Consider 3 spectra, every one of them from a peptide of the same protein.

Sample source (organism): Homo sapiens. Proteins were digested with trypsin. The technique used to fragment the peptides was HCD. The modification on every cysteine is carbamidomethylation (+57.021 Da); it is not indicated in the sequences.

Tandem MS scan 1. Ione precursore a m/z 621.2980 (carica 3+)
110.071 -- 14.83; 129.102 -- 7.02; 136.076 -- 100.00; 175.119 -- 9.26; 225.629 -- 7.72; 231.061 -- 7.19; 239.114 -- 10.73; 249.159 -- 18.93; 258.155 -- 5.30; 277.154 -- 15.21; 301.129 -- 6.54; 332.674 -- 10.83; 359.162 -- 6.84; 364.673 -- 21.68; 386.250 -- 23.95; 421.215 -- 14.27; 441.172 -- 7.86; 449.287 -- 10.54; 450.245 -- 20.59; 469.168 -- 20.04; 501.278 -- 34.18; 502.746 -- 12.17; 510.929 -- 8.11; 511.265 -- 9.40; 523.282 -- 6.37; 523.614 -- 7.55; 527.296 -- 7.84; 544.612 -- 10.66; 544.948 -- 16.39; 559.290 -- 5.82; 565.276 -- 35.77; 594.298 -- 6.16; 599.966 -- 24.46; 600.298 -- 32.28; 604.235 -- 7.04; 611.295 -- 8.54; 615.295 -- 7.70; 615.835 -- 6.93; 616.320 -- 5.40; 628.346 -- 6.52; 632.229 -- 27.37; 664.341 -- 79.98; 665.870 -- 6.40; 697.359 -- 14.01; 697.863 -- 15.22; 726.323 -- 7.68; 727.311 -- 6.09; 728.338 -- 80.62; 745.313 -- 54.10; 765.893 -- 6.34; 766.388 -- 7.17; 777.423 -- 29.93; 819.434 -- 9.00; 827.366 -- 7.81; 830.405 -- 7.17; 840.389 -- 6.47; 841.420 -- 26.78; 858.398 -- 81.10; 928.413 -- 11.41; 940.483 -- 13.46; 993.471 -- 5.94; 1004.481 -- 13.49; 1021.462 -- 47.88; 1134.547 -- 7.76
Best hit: DDTHYLLYIYDKM[Oxidation]R (very strong)
What each peak is: 175.119 is y1, 450.245 is y3, 225.629 is y3²⁺, 565.276 is y4, 728.338 is y5, 364.673 is y5²⁺, 841.420 is y6, 421.215 is y6²⁺, 1004.481 is y7, 502.746 is y7²⁺, 559.290 is y8²⁺, 615.835 is y9²⁺, 697.359 is y10²⁺, 765.893 is y11²⁺, 510.929 is y11³⁺, 544.612 is y12³⁺, 231.061 is b2, 469.168 is b4, 632.229 is b5, 745.313 is b6, 858.398 is b7, 1021.462 is b8, 1134.547 is b9, 258.155 is y2-CH4SO, 386.250 is y3-CH4SO, 501.278 is y4-CH4SO, 664.341 is y5-CH4SO, 332.674 is y5-CH4SO²⁺, 777.423 is y6-CH4SO, 940.483 is y7-CH4SO, 727.311 is b6-H2O, 840.389 is b7-H2O, 441.172 is a4, 604.235 is a5, 830.405 is a7, 993.471 is a8, 599.966 is prec-CH4SO³⁺, 615.295 is prec-H2O³⁺, 239.114 is int TH, 249.159 is int YL-CO, 277.154 is int YL, 301.129 is int HY, 527.296 is int HYLL, 110.071 is immonium H, 136.076 is immonium Y, 511.265 is y11³⁺ M+1, 544.948 is y12³⁺ M+1, 600.298 is prec-CH4SO³⁺ M+1, 697.863 is y10²⁺ M+1

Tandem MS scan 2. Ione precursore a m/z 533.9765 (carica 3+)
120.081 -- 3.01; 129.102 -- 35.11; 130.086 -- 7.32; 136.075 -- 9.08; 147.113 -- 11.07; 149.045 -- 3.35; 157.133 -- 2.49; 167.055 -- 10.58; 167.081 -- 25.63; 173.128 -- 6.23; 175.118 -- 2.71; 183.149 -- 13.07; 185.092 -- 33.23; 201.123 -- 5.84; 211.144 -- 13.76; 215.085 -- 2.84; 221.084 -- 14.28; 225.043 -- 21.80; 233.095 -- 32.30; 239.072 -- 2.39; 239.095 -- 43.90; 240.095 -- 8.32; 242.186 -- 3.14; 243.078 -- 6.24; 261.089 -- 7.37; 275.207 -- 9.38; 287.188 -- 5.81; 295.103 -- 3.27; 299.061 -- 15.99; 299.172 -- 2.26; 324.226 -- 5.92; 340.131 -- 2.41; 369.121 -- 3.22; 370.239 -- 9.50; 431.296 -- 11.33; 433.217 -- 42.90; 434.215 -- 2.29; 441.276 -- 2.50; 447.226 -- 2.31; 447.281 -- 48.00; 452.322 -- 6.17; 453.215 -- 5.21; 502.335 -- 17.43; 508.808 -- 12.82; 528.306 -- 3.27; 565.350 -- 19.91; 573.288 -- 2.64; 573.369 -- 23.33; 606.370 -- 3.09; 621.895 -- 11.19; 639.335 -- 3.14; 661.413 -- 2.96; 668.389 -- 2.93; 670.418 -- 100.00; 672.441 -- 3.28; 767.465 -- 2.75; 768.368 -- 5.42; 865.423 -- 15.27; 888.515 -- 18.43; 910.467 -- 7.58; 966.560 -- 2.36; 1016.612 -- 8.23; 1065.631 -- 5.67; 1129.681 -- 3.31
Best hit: EMPLLKSEVAAGVKK (very strong)
What each peak is: 147.113 is y1, 275.207 is y2, 431.296 is y4, 502.335 is y5, 573.369 is y6, 287.188 is y6²⁺, 672.441 is y7, 888.515 is y9, 1016.612 is y10, 508.808 is y10²⁺, 1129.681 is y11, 565.350 is y11²⁺, 621.895 is y12²⁺, 670.418 is y13²⁺, 447.281 is y13³⁺, 261.089 is b2, 129.102 is y1-H2O, 130.086 is y1-NH3, 661.413 is y13-H2O²⁺, 243.078 is b2-H2O, 340.131 is b3-H2O, 453.215 is b4-H2O, 910.467 is b8-H2O, 233.095 is a2, 528.306 is prec-NH3³⁺, 183.149 is int PL-CO, 211.144 is int PL, 242.186 is int LK, 299.172 is int VAAG, 324.226 is int PLL, 452.322 is int PLLK

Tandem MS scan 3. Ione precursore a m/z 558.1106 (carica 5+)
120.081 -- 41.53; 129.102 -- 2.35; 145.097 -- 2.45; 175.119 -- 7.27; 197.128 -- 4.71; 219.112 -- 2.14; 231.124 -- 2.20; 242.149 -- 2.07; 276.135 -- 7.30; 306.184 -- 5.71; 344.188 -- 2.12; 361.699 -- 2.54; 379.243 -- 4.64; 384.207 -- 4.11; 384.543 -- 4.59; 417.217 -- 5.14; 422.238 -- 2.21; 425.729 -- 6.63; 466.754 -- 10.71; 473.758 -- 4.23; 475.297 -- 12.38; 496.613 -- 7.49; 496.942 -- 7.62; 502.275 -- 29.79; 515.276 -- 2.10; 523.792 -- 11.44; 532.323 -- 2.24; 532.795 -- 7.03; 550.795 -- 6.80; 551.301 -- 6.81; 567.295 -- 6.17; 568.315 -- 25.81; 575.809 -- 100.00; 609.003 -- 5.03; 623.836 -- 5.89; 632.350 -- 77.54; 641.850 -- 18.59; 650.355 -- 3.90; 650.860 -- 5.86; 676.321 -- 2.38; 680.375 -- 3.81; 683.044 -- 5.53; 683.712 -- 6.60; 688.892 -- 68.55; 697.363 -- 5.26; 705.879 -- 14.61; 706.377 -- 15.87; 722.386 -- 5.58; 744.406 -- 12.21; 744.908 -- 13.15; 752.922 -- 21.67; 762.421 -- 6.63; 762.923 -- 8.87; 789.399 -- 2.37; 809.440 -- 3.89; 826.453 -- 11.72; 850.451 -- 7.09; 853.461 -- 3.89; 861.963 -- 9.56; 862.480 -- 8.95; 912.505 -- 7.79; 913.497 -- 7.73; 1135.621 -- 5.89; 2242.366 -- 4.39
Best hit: KHLNTQQLTAFQLLFAWRDKTAR (very strong)
What each peak is: 175.119 is y1, 475.297 is y4, 466.754 is y7²⁺, 502.275 is y8²⁺, 575.809 is y9²⁺, 384.207 is y9³⁺, 632.350 is y10²⁺, 688.892 is y11²⁺, 752.922 is y12²⁺, 826.453 is y13²⁺, 551.301 is y13³⁺, 861.963 is y14²⁺, 912.505 is y15²⁺, 379.243 is b3, 722.386 is b6, 361.699 is b6²⁺, 850.451 is b7, 425.729 is b7²⁺, 532.795 is b9²⁺, 1135.621 is b10, 568.315 is b10²⁺, 641.850 is b11²⁺, 705.879 is b12²⁺, 762.421 is b13²⁺, 567.295 is y9-NH3²⁺, 623.836 is y10-NH3²⁺, 680.375 is y11-NH3²⁺, 744.406 is y12-NH3²⁺, 853.461 is y14-NH3²⁺, 417.217 is b7-NH3²⁺, 473.758 is b8-NH3²⁺, 523.792 is b9-H2O²⁺, 697.363 is b12-NH3²⁺, 219.112 is int AF, 242.149 is int QL, 276.135 is int FQ, 120.081 is immonium F, 384.543 is y9³⁺ M+1, 706.377 is b12²⁺ M+1, 744.908 is y12-NH3²⁺ M+1, 762.923 is b13²⁺ M+1

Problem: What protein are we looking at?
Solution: Exosome complex component 10 (EXOSC10, Q01780).

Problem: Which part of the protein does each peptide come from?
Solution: DDTHYLLYIYDKMR (439-452), KHLNTQQLTAFQLLFAWRDKTAR (500-522), EMPLLKSEVAAGVKK (578-592).

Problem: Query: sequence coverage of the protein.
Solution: Sequence coverage: 52/885 residues, 6%.